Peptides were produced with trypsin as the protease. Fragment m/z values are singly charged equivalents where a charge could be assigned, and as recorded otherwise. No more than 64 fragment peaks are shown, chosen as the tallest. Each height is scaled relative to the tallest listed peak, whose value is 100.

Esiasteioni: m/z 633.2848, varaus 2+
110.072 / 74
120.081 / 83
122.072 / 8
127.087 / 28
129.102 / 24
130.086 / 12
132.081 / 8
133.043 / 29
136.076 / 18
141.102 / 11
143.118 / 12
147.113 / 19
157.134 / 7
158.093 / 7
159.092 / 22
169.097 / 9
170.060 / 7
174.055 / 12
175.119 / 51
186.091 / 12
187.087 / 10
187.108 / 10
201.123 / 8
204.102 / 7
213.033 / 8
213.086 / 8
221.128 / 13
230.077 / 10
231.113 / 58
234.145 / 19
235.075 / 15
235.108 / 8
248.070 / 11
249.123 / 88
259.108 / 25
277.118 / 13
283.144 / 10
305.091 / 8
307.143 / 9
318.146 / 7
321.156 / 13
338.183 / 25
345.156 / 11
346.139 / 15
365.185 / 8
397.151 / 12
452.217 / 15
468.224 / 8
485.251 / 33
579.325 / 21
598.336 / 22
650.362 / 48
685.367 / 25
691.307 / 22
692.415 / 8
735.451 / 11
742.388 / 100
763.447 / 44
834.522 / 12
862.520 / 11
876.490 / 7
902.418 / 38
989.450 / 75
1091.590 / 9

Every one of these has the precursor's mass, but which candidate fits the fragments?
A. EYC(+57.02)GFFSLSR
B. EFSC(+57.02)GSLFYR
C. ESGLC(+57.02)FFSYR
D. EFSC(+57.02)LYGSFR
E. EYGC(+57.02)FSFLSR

Pick B, EFSC(+57.02)GSLFYR. Per candidate, the matched b and y ions number 1 for A, 9 for B, 2 for C, 5 for D and 1 for E.

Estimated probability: 0.99
Annotation: 175.119: y1, 338.183: y2, 485.251: y3, 598.336: y4, 685.367: y5, 742.388: y6, 902.418: y7, 989.450: y8, 277.118: b2, 158.093: y1-NH3, 321.156: y2-NH3, 468.224: y3-NH3, 259.108: b2-H2O, 346.139: b3-H2O, 249.123: a2, 201.123: int SL, 235.108: int FS, 248.070: int SC(+57.02), 305.091: int SC(+57.02)G, 120.081: imm. F, 133.043: imm. C(cam), 136.076: imm. Y